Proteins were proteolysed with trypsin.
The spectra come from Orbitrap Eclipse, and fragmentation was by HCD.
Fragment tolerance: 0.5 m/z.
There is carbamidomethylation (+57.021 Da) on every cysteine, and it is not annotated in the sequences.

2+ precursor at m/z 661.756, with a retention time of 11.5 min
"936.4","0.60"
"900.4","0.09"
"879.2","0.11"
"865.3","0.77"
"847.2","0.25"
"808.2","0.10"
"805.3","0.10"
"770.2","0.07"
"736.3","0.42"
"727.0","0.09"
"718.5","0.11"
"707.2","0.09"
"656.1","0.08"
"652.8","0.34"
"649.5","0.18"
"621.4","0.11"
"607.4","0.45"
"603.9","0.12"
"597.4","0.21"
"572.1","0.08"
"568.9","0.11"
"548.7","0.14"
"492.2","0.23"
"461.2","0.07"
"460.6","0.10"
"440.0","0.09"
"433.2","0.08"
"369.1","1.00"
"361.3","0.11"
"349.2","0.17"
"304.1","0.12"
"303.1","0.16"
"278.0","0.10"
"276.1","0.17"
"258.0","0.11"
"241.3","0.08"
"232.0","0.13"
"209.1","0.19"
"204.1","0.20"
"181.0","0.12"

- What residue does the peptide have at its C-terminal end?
  Lysine, written K.

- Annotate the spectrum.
  - y2, 276.1
- y4, 492.2
- y5, 607.4
- y6, 736.3
- y7, 865.3
- y7 2+, 433.2
- y8, 936.4
- y9 2+, 548.7
- y10 2+, 597.4
- y2-H2O, 258.0
- b2-H2O, 209.1
- b3-H2O, 369.1
- parent-H2O 2+, 652.8

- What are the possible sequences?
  {"EPCAEEDSEEK": "99%"}

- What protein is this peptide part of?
  E3 ubiquitin-protein ligase Mdm2 (Mdm2, P23804), residues 370 to 380.

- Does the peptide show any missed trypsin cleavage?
  No.

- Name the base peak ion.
  m/z 369.1 is identified as b3-H2O, representing the first 3 residues (EPC), charge 1+ after loss of water.

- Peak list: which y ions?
  y2, y4, y5, y6, y7, y8, y9 and y10.